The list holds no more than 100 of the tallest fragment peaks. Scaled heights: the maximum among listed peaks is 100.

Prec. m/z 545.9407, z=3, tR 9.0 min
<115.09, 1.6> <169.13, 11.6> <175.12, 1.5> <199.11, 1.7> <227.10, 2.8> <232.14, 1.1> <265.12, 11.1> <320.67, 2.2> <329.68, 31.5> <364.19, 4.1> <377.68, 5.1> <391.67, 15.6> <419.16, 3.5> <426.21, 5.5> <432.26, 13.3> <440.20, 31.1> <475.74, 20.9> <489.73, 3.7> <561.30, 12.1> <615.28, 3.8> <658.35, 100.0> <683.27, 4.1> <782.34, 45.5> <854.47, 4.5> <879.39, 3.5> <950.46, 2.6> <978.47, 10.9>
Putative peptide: no peptide assigned
Observed mass: 1634.800 Da

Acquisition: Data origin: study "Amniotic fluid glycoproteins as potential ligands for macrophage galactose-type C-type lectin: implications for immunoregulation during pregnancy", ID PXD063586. The specimen is from Homo sapiens. Conditions of this sample: material: amniotic fluid. Cleaved with trypsin. Spectra were acquired on Orbitrap Exploris 480.